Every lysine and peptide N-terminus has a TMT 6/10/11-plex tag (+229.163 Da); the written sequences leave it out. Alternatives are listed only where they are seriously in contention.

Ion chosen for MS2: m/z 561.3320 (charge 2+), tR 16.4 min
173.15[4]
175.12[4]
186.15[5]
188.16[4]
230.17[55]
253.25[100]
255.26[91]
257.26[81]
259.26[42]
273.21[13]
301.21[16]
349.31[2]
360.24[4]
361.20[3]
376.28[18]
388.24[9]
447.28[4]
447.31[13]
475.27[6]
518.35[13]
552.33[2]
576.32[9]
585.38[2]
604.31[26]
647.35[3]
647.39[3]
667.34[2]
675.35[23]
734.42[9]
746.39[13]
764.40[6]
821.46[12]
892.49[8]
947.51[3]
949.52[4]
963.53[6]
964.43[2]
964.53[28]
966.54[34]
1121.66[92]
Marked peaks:
y(1) +K 376.28
y(2) +A 447.31
y(3) +A 518.35
y(4) +E 647.39
y(5) +S 734.42
y(6) +S 821.46
b(1) +A 301.21
b(2) +S 388.24
b(3) +S 475.27
b(4) +E 604.31
b(5) +A 675.35
b(6) +A 746.39
a(1) 273.21
a(2) 360.24
a(3) 447.28
a(4) 576.32
a(5) 647.35
precursor-H2O++ 552.33
precursor 1121.66
tag ion 230.17
Proposed peptide: ASSEAAK, 99%
Modified residues: only the fixed ones; Formula: C42[13C]8H86N10[15N]2O16; Calculated monoisotopic mass: 1120.6494 Da; Precursor error: +0.1 ppm; Bond coverage: 6 of 6; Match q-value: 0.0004; Neutral mass: 1120.649 Da

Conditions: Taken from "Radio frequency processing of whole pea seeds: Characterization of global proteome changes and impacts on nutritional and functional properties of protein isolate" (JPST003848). Sample species: Lathyrus oleraceus subsp. oleraceus. Proteins were cut into peptides with trypsin. Recorded on Q Exactive.